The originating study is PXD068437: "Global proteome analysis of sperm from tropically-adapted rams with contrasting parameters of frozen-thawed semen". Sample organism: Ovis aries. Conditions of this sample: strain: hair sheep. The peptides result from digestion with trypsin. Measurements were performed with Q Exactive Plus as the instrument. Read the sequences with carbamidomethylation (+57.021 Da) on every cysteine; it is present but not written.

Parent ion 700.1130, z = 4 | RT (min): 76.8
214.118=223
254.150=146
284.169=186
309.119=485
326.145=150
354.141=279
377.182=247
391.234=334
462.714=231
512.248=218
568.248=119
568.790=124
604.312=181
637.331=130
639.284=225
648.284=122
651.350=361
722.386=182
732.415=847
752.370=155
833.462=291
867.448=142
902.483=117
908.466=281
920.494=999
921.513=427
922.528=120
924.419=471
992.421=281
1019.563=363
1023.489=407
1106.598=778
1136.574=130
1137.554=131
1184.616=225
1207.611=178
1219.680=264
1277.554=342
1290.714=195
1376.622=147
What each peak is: 284.169: y2 +HK; 732.415: y6; 833.462: y7 +T; 920.494: y8 +S; 1019.563: y9 +V; 1106.598: y10 +S; 1219.680: y11 +L; 1290.714: y12 +A; 648.284: b13^2; 902.483: y8-H2O; 921.513: y18-NH3^2; 354.141: b4-H2O; 992.421: b10-H2O; 1277.554: b13-H2O; 639.284: b13-H2O^2; 1376.622: b14-H2O; 568.248: int. PGFHE
Suggested sequence: EGANPGFHEAIGDVLALSVSTPTHLHK [fairly confident, 90%]
PTMs: none | Chemical formula: C124H193N35O39 | Calculated monoisotopic mass: 2796.4195 Da | Matched intensity: 53% | Bond coverage: 9 of 26 | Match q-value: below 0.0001 | Observed mass: 2796.423 Da